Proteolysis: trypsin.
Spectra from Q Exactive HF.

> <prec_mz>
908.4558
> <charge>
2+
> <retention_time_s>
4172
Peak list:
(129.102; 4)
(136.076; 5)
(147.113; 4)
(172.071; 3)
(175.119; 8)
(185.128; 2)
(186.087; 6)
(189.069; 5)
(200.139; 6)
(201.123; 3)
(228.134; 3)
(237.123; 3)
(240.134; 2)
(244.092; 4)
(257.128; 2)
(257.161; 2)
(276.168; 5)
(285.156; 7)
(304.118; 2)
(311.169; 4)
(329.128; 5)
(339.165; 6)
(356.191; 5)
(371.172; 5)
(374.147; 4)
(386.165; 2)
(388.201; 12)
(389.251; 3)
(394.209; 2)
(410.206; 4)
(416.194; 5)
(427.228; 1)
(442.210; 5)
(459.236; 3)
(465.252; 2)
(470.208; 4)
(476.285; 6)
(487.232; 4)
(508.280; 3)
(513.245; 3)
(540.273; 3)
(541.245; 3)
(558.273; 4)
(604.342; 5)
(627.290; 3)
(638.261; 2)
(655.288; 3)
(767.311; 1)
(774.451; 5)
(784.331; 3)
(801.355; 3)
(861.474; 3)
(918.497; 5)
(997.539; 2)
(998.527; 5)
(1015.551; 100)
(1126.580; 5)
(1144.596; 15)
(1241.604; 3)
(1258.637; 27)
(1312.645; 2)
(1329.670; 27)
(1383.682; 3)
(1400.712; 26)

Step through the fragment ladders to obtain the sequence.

The precursor appears at m/z 908.4558 with charge 2+; its neutral mass is 1814.897 Da.

Series: y; read from: C-terminus; start: water plus a proton (19.018):
y1 175.119: +156.101 = R
y2 276.168: +101.049 = T
y3 389.251: +113.083 = L/I
y4 476.285: +87.034 = S
y5 604.342: +128.057 = Q
y7 774.451: +170.109 = perhaps A + V, or G + L/I (order unknown)
y8 861.474: +87.023 = S
y9 918.497: +57.023 = G
y10 1015.551: +97.054 = P
y11 1144.596: +129.045 = E
y12 1258.637: +114.041 = N
y13 1329.670: +71.033 = A
y14 1400.712: +71.042 = A
From the final y ion to the full peptide (MH+): 415.19 = an unread stretch

Take a proton (1.007) as the start and read the b series from the N-terminus:
b2 189.069: +188.062 = perhaps G + M, or S + T (order unknown)
b4 416.194: +227.125 = perhaps A + R, or L/I + N, or Q + V (order unknown)
b5 487.232: +71.038 = A
b6 558.273: +71.041 = A
b8 801.355: +243.082 = perhaps D + Q, or E + N, or G + W (order unknown)

Combined: {188.062}{227.125}AANEPGS{170.109}QSLTR. These steps give only the mass of each gap. L stands for leucine or isoleucine, which have the same mass.

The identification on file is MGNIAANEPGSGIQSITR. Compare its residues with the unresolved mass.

188.062: MG, 188.062 by calculation
227.125: NI, 227.127 by calculation
170.109: GI, 170.106 by calculation
Total: 1814.894 Da calculated, 1814.897 Da from the precursor.

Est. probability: 0.99
What each peak is: 172.071 (internal GN), 175.119 (y1), 185.128 (internal IA), 186.087 (internal AN), 189.069 (b2), 200.139 (internal NI-CO), 201.123 (internal SI), 228.134 (internal NI), 244.092 (internal NE), 276.168 (y2), 285.156 (internal GNI), 356.191 (internal GNIA), 386.165 (internal AANE), 388.201 (a4), 389.251 (y3), 416.194 (b4), 459.236 (a5), 470.208 (b5-NH3), 476.285 (y4), 487.232 (b5), 508.280 (y10²⁺), 541.245 (b6-NH3), 558.273 (b6), 604.342 (y5), 655.288 (b7-NH3), 774.451 (y7), 784.331 (b8-NH3), 801.355 (b8), 861.474 (y8), 918.497 (y9), 997.539 (y10-H2O), 998.527 (y10-NH3), 1015.551 (y10), 1126.580 (y11-H2O), 1144.596 (y11), 1241.604 (y12-NH3), 1258.637 (y12), 1312.645 (y13-NH3), 1329.670 (y13), 1383.682 (y14-NH3), 1400.712 (y14)